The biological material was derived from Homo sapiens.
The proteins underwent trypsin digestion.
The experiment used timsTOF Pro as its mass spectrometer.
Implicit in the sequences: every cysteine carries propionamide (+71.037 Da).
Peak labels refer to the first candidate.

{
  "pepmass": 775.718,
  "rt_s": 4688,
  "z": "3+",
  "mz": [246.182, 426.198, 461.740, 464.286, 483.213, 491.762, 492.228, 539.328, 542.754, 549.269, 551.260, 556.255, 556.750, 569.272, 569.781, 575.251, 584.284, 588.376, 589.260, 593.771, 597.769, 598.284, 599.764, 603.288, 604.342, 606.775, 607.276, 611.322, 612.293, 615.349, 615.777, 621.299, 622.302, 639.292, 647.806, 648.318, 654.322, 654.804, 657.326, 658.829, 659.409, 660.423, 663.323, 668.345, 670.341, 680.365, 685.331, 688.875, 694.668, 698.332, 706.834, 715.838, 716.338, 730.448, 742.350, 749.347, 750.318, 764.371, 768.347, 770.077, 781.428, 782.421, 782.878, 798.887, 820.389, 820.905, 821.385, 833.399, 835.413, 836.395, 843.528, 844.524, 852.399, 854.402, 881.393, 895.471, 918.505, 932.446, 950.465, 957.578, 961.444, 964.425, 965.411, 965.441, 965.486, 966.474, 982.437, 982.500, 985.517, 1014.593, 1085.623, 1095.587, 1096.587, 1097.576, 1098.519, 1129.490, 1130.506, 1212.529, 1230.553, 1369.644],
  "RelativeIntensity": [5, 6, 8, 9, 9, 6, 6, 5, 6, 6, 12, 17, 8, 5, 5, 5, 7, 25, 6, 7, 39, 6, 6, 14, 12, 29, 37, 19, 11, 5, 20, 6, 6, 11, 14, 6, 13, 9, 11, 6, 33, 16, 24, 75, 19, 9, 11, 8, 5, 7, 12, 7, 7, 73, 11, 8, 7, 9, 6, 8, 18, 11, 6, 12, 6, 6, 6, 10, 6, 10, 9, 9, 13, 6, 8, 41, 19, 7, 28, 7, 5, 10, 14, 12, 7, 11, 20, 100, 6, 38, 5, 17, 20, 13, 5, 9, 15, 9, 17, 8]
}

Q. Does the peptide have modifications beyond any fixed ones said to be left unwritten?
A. Yes, it has oxidation on M17.

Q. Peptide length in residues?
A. 21 residues.

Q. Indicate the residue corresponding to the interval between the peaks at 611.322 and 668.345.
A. Gap of 57.023 observed, consistent with residue mass 57.021 for glycine (G).

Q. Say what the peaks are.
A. {"y4": 464.29, "y5": 611.32, "y6": 668.35, "y7": 781.43, "y8": 895.47, "y9": 982.50, "y10": 1095.59, "b5": 639.29, "b8": 881.39, "b9": 982.44, "b11": 1230.55, "b11 2+": 615.78, "b13 2+": 715.84, "y6-CH4SO": 604.34, "y9-CH4SO": 918.51, "y9-NH3": 965.49, "y16-NH3 2+": 835.41, "b6-NH3": 750.32, "b9-H2O": 964.43, "b9-NH3": 965.41, "b9-NH3 2+": 483.21, "b10-H2O 2+": 556.26, "b10-NH3 2+": 556.75, "b11-H2O": 1212.53, "b11-H2O 2+": 606.78, "b12-H2O 2+": 663.32, "b13-H2O 2+": 706.83, "b15-H2O 2+": 820.39, "b11-H2O 2+ isotope": 607.28, "b13 2+ isotope": 716.34, "y10 isotope": 1096.59}

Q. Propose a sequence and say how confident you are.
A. QPHEFQGGTFTISNLGM(+15.99)FGIK
P(correct): 99%

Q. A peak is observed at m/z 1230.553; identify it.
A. The signal at m/z 1230.553 corresponds to b11, namely the first 11 residues (QPHEFQGGTFT), charge 1+.

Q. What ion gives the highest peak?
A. Peak at m/z 982.500, assigned y9: the last 9 residues (SNLGMFGIK), charge 1+.

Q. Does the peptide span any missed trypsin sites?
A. No, none.